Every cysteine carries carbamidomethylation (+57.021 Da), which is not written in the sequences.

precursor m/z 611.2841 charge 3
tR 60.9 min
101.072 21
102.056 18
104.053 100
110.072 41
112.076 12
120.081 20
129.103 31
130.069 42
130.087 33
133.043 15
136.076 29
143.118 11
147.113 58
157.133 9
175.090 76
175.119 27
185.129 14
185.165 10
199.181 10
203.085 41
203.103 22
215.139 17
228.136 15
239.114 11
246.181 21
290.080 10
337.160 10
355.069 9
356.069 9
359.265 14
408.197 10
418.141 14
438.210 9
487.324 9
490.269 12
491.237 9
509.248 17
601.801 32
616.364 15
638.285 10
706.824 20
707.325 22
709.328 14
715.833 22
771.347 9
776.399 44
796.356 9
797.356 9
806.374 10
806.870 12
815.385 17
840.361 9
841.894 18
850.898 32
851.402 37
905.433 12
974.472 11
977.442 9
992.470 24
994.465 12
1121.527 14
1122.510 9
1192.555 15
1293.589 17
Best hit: MAAQHTAESECEQLVK
Confidence: almost certain, 99%
Precursor error: +3.5 ppm; Matched intensity: 69%; Bond coverage: 14 of 15; Organism: Homo sapiens; Precursor neutral mass: 1830.830 Da; Residues the ladder does not order: A3-Q4
Fragment matches:
101.072 21 imm(Q)
102.056 18 imm(E)
104.053 100 imm(M)
110.072 41 imm(H)
112.076 12 unassigned
120.081 20 unassigned
129.103 31 y1-H2O
130.069 42 unassigned
130.087 33 y1-NH3
133.043 15 imm(C(cam))
136.076 29 unassigned
143.118 11 unassigned
147.113 58 y1
157.133 9 unassigned
175.090 76 a2
175.119 27 unassigned
185.129 14 unassigned
185.165 10 unassigned
199.181 10 unassigned
203.085 41 b2
203.103 22 unassigned
215.139 17 unassigned
228.136 15 unassigned
239.114 11 int HT
246.181 21 y2
290.080 10 int EC
337.160 10 int AQH
355.069 9 unassigned
356.069 9 unassigned
359.265 14 y3
408.197 10 int AAQH
418.141 14 int CEQ
438.210 9 int AQHT
487.324 9 y4
490.269 12 unassigned
491.237 9 unassigned
509.248 17 unassigned
601.801 32 unassigned
616.364 15 y5
638.285 10 unassigned
706.824 20 y12-H2O++
707.325 22 y12-NH3++
709.328 14 unassigned
715.833 22 y12++
771.347 9 y13-NH3++
776.399 44 y6
796.356 9 unassigned
797.356 9 unassigned
806.374 10 y14-H2O++
806.870 12 y14-NH3++
815.385 17 y14++
840.361 9 b8
841.894 18 y15-H2O++
850.898 32 y15++
851.402 37 y15++ 13C
905.433 12 y7
974.472 11 y8-H2O
977.442 9 unassigned
992.470 24 y8
994.465 12 unassigned
1121.527 14 y9
1122.510 9 unassigned
1192.555 15 y10
1293.589 17 y11

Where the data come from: Taxonomy: Homo sapiens. Recorded for this sample: material: colorectal tissue, microdissected cells (FFPE); clinical group: adenoma. Fragmentation by HCD.